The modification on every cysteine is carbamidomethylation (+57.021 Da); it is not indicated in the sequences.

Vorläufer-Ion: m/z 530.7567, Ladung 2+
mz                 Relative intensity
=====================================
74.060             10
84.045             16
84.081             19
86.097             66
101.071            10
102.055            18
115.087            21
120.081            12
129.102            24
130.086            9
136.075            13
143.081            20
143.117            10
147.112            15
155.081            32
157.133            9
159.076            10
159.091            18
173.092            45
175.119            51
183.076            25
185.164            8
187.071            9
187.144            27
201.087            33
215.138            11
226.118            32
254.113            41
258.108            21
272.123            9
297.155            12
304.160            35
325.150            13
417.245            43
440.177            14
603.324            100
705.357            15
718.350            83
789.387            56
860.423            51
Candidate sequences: {"EAAADWIER": "near certain"}
PTMs: none
Elemental formula: C46H69N13O16
Theoretical neutral mass: 1059.4985 Da
Matched peaks:
ion	m/z
y1	175.12
y2	304.16
y3	417.25
y4	603.32
y5	718.35
y6	789.39
y7	860.42
b2	201.09
b3	272.12
b2-H2O	183.08
b3-H2O	254.11
b4-H2O	325.15
b5-H2O	440.18
a1	102.06
a2	173.09
int AA-CO	115.09
int AA	143.08
int AD-CO	159.08
int AD	187.07
int AAD	258.11
E-H2O immonium	84.05
L/I immonium	86.10
W immonium	159.09

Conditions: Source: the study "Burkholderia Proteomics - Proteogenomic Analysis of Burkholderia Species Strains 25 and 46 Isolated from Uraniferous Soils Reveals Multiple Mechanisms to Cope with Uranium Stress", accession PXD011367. The sample under study is from Burkholderia sp. H5.7(2011). Conditions of this sample: strain: SRS-46; genome: SAMN08567954; material: cells; treatment: uranyl nitrate; dose: 1000 µM uranium; time: 1 day; medium: 4 M medium with 0.04% yeast extract. Protease: trypsin. Instrument: Q Exactive.